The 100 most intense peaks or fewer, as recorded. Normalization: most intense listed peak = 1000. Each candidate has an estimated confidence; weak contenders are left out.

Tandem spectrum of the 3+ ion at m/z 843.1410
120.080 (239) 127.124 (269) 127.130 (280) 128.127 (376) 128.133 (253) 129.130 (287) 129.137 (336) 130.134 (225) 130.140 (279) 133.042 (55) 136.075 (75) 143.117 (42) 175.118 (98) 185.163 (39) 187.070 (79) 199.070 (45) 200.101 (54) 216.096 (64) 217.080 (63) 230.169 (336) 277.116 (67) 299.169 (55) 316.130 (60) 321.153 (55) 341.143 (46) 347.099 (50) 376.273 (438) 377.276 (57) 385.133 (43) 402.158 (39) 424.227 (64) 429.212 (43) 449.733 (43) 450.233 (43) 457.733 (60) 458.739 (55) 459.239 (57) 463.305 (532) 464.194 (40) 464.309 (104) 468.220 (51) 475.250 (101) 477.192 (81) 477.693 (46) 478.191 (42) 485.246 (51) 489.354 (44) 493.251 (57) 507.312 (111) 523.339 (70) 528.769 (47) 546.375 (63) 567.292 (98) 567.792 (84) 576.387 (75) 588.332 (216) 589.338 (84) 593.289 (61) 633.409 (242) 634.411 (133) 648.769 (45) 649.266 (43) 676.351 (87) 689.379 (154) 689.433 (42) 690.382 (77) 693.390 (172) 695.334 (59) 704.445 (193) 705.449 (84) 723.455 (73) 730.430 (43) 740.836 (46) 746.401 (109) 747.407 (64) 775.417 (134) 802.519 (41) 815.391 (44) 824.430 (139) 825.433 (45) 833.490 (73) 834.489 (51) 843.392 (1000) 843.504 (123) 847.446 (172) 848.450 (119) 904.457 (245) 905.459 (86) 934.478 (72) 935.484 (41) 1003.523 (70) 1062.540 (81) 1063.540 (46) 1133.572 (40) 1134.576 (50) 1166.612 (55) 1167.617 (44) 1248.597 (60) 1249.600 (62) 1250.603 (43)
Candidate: (+229.16)-ETPEEVAAEVLAEVITAAVK(+229.16)
Probability: 90%
Modifications: a TMT 6/10/11-plex tag on the N-terminus and a TMT 6/10/11-plex tag on K20
Molecular formula: C107[13C]8H193N23[15N]2O37
Calculated monoisotopic mass: 2526.4198 Da
Precursor mass error: -7.4 ppm
Intensity explained: 28%
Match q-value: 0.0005
Precursor neutral mass: 2526.401 Da
Order not fixed by the main ion series: E1-E5, V6-A17, A18-V19
What each peak is: 127.124 = reporter ion, 127.130 = reporter ion, 128.127 = reporter ion, 128.133 = reporter ion, 129.130 = reporter ion, 129.137 = reporter ion, 130.134 = reporter ion, 130.140 = reporter ion, 230.169 = whole tag, 376.273 = y1, 377.276 = y1+i, 546.375 = y3, 815.391 = b5

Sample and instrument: Enzymatic digestion was performed using trypsin. Peptide fragmentation: HCD.